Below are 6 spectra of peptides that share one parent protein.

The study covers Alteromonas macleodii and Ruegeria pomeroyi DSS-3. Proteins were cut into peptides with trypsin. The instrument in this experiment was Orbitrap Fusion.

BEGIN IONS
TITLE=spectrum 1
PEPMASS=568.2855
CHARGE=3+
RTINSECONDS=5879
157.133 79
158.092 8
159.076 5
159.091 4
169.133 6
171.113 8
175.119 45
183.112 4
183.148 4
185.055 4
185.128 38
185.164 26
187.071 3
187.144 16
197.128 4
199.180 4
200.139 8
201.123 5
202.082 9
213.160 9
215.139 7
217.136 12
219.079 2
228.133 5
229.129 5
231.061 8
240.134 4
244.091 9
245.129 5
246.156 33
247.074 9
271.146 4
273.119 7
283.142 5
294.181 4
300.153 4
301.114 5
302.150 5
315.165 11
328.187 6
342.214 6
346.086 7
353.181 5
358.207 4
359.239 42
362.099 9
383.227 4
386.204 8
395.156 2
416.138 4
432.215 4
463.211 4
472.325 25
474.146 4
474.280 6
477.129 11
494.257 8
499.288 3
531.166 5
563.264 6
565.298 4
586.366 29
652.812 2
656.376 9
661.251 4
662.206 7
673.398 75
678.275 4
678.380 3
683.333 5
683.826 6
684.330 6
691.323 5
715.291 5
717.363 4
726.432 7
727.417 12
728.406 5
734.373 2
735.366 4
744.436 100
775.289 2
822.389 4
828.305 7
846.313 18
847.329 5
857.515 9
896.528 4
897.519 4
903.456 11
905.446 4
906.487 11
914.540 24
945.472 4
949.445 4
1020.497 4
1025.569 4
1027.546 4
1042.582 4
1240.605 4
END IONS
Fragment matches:
744.436,y7
157.133,a2
673.398,y6
175.119,y1
359.239,y3
185.128,b2
246.156,y2
586.366,y5
472.325,y4
914.540,y9
217.136,LM-28 internal
315.165,SNL internal
477.129,MDDD internal
244.091,DQ internal
202.082,SN internal
656.376,y6-17
857.515,y8
247.074,MD internal
362.099,MDD internal
200.139,NL-28 internal
171.113,GL internal
158.092,y1-17
231.061,DD internal
386.204,LASN internal
346.086,DDD internal
273.119,ASN internal
342.214,y3-17
301.114,DQG internal
159.076,AS internal
245.129,LM internal
228.133,NL internal
229.129,y2-17
897.519,y9-17
1025.569,y10-17
416.138,DDQG internal
661.251,b6
474.146,DDDQ internal
896.528,y9-18
219.079,MD-28 internal
Best hit: ALMDDDQGLASNLIAR
Estimated probability: 0.99

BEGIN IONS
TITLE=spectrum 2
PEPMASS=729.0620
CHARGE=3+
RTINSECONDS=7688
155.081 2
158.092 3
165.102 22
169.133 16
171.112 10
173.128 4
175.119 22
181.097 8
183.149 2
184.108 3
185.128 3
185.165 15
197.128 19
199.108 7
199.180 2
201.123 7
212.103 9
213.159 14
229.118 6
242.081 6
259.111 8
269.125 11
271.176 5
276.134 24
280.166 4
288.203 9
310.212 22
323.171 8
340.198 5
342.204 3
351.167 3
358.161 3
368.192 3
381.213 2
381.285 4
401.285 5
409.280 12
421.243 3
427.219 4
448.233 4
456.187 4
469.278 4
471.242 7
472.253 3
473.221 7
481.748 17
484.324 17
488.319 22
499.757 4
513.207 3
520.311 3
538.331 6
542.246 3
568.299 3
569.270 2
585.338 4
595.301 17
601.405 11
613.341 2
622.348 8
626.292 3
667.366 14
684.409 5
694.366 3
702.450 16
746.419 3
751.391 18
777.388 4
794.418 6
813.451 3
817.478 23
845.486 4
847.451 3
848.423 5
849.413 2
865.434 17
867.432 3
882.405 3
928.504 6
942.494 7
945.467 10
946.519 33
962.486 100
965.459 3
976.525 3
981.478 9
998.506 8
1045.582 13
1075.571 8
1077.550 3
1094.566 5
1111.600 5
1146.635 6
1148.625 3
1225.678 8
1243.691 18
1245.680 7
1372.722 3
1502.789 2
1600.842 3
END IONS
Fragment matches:
946.519,y8
276.134,b2
817.478,y7
310.212,PVL internal
488.319,y4
175.119,y1
751.391,y13^2
1243.691,y11
702.450,y6
667.366,PVLVEE internal
1045.582,y9
409.280,PVLV internal
601.405,y5
288.203,y2
1225.678,y11-18
622.348,y11^2
471.242,LVEE internal
942.494,b8
1146.635,y10
928.504,y8-18
271.176,y2-17
401.285,y3
684.409,b6
585.338,b5
427.219,EPTV internal
472.253,b4
1600.842,y14
158.092,y1-17
358.161,VEE internal
542.246,PTVED internal
342.204,LVE internal
1372.722,y12
813.451,b7
613.341,y11-18^2
Best hit: FQPVLVEEPTVEDTISILR
Estimated probability: 0.99

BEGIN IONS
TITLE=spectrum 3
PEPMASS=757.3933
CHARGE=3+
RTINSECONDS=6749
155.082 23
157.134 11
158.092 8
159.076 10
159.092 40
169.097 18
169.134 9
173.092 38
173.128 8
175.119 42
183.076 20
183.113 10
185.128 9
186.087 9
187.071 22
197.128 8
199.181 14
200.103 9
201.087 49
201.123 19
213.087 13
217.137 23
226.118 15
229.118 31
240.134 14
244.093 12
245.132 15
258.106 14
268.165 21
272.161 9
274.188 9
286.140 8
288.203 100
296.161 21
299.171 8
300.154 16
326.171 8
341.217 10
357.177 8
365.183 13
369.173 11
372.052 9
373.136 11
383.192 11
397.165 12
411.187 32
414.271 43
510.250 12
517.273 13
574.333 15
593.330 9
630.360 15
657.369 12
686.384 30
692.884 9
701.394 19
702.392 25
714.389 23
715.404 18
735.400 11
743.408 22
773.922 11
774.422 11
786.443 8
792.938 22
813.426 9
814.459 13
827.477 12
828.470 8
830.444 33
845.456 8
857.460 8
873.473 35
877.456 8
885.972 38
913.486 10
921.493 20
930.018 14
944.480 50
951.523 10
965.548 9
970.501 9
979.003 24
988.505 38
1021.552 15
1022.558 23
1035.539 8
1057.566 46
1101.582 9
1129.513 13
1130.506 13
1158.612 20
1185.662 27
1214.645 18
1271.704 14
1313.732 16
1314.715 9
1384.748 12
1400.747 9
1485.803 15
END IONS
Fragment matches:
288.203,y2
944.480,y8
201.087,b2
1057.566,y9
175.119,y1
173.092,a2
885.972,y16^2
830.444,y7
411.187,b4-18
229.118,LD internal
1185.662,y10
979.003,y18^2
792.938,y14^2
187.071,DA internal
743.408,y13^2
296.161,b3-18
921.493,y17^2
183.076,b2-18
701.394,y6
201.123,VT internal
300.154,ALD internal
1313.732,y11
1485.803,y13
630.360,y5
258.106,AGE internal
517.273,y4
657.369,y11^2
1384.748,y12
244.093,NE internal
373.136,DAGE internal
157.134,AL-28 internal
183.113,VT-18 internal
159.076,DA-28 internal
970.501,y18-17^2
185.128,AL internal
692.884,y12^2
272.161,VTA internal
593.330,y10^2
200.103,AQ internal
857.460,y15^2
173.128,VT-28 internal
158.092,y1-17
1035.539,y19^2
877.456,b17^2
299.171,AIN internal
357.177,LNE internal
286.140,GEV internal
Best hit: EALDAGEVTAQKLNEAINDIR
Estimated probability: 0.99

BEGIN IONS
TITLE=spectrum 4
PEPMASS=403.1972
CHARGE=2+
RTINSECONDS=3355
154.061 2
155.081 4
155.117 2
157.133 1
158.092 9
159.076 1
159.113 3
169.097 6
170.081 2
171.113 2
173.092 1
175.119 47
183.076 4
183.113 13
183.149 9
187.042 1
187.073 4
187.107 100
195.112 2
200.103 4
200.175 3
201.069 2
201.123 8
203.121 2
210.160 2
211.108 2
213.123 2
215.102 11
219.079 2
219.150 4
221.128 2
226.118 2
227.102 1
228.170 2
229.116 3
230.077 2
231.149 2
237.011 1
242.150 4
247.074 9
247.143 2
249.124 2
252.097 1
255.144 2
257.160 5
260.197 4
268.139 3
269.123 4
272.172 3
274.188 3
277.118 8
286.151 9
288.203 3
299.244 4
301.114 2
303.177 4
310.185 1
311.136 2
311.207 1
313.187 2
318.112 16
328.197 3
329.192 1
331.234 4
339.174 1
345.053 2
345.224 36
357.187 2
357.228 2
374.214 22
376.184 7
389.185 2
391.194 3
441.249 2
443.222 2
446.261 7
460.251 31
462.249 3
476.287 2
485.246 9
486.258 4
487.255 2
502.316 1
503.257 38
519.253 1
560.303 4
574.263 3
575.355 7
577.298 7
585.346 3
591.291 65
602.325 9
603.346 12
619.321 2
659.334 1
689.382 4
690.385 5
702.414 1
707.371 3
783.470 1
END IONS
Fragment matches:
187.107,a2
591.291,y5
175.119,y1
345.224,y3
460.251,y4
318.112,MDA internal
215.102,b2
247.074,MD internal
158.092,y1-17
257.160,y2-17
187.073,DA internal
274.188,y2
328.197,y3-17
574.263,y5-17
443.222,y4-17
171.113,AV internal
219.079,MD-28 internal
159.076,DA-28 internal
Best hit: DVMDAVR
Estimated probability: 0.99

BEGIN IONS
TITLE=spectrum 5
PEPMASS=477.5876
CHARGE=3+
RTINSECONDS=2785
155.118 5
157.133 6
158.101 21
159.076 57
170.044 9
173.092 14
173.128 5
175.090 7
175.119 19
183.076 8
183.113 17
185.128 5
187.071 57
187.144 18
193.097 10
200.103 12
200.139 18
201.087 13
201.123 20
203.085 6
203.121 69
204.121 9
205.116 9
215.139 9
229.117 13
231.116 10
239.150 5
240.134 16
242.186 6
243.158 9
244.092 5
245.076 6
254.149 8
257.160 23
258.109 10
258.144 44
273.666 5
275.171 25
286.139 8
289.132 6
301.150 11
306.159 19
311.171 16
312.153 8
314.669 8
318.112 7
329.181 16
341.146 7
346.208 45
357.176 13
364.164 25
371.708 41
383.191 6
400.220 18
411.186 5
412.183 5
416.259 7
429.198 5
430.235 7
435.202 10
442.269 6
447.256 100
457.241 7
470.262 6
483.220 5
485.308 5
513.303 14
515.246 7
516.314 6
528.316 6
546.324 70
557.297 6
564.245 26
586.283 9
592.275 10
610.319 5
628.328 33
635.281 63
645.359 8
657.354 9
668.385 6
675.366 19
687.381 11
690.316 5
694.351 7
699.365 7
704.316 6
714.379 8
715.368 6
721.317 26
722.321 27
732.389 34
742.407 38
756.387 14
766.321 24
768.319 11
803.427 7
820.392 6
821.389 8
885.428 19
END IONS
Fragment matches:
447.256,y4
546.324,y5
346.208,y3
258.144,y2-17
732.389,y7
628.328,b6
275.171,y2
257.160,y2-18
675.366,y6
885.428,b9
400.220,b4
200.139,b2
183.113,b2-17
329.181,b3
311.171,b3-18
513.303,b5
756.387,b8
357.176,LDAG internal
301.150,TAQ internal
258.109,AGE internal
657.354,y6-18
714.379,y7-18
314.669,b6^2
286.139,GEV internal
312.153,b3-17
699.365,b7
803.427,y8
383.191,b4-17
442.269,KEAL internal
528.316,y5-18
715.368,y7-17
273.666,y5^2
610.319,b6-18
429.198,EALD internal
244.092,DAG internal
485.308,a5
Best hit: AKEALDAGEVTAQK
Estimated probability: 0.99
Likely co-fragmented peptide: DAMAEEMR (2+, m/z 476.70): y1 175.119, b2 187.071, y2 306.159, b3 318.112, y3 435.202, y4 564.245, y5 635.281, y6 766.321

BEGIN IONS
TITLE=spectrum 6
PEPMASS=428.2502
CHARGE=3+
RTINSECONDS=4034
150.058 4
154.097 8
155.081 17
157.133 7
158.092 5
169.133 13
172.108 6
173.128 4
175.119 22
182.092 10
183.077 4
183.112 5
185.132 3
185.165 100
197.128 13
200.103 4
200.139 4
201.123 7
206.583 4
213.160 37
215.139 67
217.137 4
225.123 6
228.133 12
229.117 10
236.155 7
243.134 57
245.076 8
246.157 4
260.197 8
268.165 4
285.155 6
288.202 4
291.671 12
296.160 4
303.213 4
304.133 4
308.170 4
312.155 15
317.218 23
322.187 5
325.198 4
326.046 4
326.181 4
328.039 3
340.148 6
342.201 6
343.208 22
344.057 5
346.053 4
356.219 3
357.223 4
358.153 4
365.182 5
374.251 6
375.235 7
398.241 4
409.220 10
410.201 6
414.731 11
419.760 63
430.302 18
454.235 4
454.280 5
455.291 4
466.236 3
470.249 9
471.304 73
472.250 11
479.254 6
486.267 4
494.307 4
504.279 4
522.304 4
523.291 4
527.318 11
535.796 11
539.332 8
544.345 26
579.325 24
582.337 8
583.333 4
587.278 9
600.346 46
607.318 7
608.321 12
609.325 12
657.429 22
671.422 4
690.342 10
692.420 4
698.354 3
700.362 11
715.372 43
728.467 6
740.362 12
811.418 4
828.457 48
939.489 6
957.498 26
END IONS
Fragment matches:
185.165,a2
471.304,y4
828.457,y7
600.346,y5
715.372,y6
213.160,b2
957.498,y8
291.671,y5-18^2
535.796,y9^2
414.731,y7^2
470.249,y8-18^2
582.337,y5-18
236.155,y4^2
374.251,y3
342.201,VLE internal
479.254,y8^2
939.489,y8-18
454.280,y4-17
303.213,y2
455.291,b4
325.198,PAR internal
357.223,y3-17
356.219,LEL internal
Best hit: IVLELDEPARK
Estimated probability: 0.99

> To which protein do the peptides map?
Chaperone protein ClpB (clpB, Q5LND5, Ruegeria pomeroyi).

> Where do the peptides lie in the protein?
ALMDDDQGLASNLIAR (37-52), AKEALDAGEVTAQK (122-135), EALDAGEVTAQKLNEAINDIR (124-144), FQPVLVEEPTVEDTISILR (333-351), DVMDAVR (739-745), IVLELDEPARK (790-800).

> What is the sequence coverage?
9% coverage, from 76 of 872 residues.